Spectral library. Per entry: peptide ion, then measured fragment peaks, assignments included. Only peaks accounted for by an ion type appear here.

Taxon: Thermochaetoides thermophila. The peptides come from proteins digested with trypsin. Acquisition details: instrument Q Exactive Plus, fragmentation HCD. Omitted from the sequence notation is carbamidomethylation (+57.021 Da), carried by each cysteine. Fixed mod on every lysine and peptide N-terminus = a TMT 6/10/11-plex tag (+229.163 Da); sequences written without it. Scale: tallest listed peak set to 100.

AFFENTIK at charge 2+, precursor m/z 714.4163
(120.080,7) = imm(F)
(230.169,100) = intact tag
(273.212,24) = a(1)
(301.206,56) = b(1)
(376.274,79) = y(1)
(420.280,13) = a(2)
(448.274,46) = b(2)
(489.358,32) = y(2)
(567.348,9) = a(3)
(590.406,19) = y(3)
(595.342,24) = b(3)
(696.392,8) = a(4)
(704.450,38) = y(4)
(705.906,33) = prec-NH3 2+
(724.385,38) = b(4)
(810.435,5) = a(5)
(833.492,27) = y(5)
(838.428,27) = b(5)
(911.483,11) = a(6)
(921.466,7) = b(6)-H2O
(939.475,35) = b(6)
(980.559,34) = y(6)
(1034.551,6) = b(7)-H2O
(1052.558,20) = b(7)
(1127.628,32) = y(7)
Conf.: 99%

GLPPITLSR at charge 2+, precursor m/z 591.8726
(158.092,13) = y(1)-NH3
(175.119,61) = y(1)
(230.170,61) = intact tag
(245.124,11) = y(2)-NH3
(287.191,28) = b(1)
(372.280,37) = a(2)
(400.275,69) = b(2)
(582.867,26) = prec-H2O 2+
(686.424,13) = y(6)
(707.463,18) = b(5)
(766.446,12) = y(7)-NH3
(783.472,100) = y(7)
(790.503,12) = b(6)-H2O
(808.516,20) = b(6)
Conf.: 99%

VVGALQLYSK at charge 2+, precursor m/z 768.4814
(136.075,8) = imm(Y)
(230.170,100) = intact tag
(242.149,4) = int(LQ)
(301.243,45) = a(1)
(329.238,79) = b(1)
(370.208,3) = int(GALQ)
(376.274,42) = y(1)
(400.310,9) = a(2)
(428.306,46) = b(2)
(463.306,46) = y(2)
(485.327,25) = b(3)
(528.370,10) = a(4)
(556.364,49) = b(4)
(626.370,54) = y(3)
(641.454,6) = a(5)
(669.449,41) = b(5)
(739.455,45) = y(4)
(759.480,11) = prec-H2O 2+
(759.973,19) = prec-NH3 2+
(797.507,58) = b(6)
(849.498,3) = y(5)-H2O
(850.489,8) = y(5)-NH3
(867.513,42) = y(5)
(882.595,3) = a(7)
(910.591,37) = b(7)
(980.596,29) = y(6)
(1045.656,4) = a(8)
(1051.635,15) = y(7)
(1073.656,22) = b(8)
(1108.654,64) = y(8)
(1160.687,8) = b(9)
(1207.722,74) = y(9)
Conf.: 99%